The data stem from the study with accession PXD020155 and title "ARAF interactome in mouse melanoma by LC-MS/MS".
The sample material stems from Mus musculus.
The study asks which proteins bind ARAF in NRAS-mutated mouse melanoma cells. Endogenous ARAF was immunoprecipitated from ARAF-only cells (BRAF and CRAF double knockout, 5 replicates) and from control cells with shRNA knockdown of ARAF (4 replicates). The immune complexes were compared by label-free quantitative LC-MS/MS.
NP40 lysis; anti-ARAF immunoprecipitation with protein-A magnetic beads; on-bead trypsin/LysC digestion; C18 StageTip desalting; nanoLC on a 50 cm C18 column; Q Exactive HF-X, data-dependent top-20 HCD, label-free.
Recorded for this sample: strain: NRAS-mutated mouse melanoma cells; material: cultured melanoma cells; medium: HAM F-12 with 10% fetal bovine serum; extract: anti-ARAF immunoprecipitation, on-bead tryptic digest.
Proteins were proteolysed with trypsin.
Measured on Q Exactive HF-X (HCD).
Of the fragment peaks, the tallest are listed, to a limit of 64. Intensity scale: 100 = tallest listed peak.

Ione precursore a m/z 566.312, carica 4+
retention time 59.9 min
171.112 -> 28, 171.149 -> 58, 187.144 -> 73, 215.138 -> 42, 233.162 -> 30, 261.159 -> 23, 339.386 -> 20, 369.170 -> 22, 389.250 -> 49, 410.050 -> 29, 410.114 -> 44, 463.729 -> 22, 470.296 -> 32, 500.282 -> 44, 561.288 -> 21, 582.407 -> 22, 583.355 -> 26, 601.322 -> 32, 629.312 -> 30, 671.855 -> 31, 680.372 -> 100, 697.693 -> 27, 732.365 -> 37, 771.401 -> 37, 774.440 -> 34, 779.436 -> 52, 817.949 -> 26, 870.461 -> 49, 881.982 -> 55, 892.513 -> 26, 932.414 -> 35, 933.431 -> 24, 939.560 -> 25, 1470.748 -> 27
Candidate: IGDTIEFRGPNGLLVYQGKGK (0.90)
PTMs: none
Molecular formula: C102H164N28O30
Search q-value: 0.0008
Protein: NADH-cytochrome b5 reductase 3 (Cyb5r3, Q9DCN2)
Position in protein: 136-156
Taxon: Mus musculus
Neutral mass: 2261.219 Da
Order not fixed by the main ion series: I1-G2, D3-I5, F7-L14, Y16-Q17, G18-K21
What each peak is:
mz,ion
171.112,b2
389.250,y4
500.282,y5-NH3
629.312,b6
680.372,y6
779.436,y7
881.982,y16^2